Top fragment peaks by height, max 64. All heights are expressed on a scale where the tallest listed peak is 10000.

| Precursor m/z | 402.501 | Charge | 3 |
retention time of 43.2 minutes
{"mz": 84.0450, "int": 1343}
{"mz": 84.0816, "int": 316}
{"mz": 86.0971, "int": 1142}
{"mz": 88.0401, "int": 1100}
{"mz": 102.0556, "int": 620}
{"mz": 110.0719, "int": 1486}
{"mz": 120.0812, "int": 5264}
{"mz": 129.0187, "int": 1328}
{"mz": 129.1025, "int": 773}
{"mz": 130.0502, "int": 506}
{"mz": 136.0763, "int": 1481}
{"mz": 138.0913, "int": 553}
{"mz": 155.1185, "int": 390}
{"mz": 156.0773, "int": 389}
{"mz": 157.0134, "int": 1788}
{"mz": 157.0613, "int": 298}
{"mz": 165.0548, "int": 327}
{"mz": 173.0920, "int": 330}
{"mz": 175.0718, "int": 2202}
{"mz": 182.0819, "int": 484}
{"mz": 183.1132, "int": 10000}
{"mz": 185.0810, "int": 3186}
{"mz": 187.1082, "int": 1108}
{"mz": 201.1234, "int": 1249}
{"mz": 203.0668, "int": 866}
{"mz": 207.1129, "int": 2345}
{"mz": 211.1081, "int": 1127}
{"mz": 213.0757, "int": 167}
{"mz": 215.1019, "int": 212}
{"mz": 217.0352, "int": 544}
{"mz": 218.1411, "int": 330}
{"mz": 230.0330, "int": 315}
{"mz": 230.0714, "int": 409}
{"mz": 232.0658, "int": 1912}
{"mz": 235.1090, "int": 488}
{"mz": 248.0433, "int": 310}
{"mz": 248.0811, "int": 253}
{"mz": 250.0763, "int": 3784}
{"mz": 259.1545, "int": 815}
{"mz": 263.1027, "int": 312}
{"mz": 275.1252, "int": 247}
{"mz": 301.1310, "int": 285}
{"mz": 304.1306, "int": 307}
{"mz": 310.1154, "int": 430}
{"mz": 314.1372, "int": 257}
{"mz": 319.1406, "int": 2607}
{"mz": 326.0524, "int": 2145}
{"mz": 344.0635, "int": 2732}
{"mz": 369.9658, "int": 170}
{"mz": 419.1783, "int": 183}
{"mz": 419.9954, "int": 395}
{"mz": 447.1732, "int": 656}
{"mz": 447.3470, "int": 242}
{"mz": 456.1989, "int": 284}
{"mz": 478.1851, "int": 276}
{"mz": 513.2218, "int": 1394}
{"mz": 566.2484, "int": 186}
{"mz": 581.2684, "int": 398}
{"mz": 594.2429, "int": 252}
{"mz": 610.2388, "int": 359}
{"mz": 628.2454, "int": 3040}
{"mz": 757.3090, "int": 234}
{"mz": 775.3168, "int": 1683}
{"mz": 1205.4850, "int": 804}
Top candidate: EVDSFDGHHY, probability 0.99
Chemical formula: C53H68N14O19
From protein: InaD-like protein (PATJ, Q8NI35)
Protein positions: 573-582
Species: Homo sapiens
Observed mass: 1204.481 Da
Order not fixed by the main ion series: E1-S4
Identified fragments:
84.0450	imm(E-H2O)
88.0401	imm(D)
102.0556	a1
110.0719	imm(H)
120.0812	imm(F)
136.0763	imm(Y)
182.0819	y1
201.1234	a2
211.1081	b2-H2O
301.1310	y2-H2O
310.1154	internal DGH
319.1406	y2
447.1732	internal DGHH
456.1989	y3
513.2218	y4
610.2388	y5-H2O
628.2454	y5
757.3090	y6-H2O
775.3168	y6
1205.4850	p

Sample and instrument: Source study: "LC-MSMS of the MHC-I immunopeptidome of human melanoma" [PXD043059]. The sample analysed here came from Homo sapiens. Recorded for this sample: extract: MHC class I immunoprecipitated peptides. No protease digestion was performed before the peptides were measured. Acquisition instrument: orbitrap.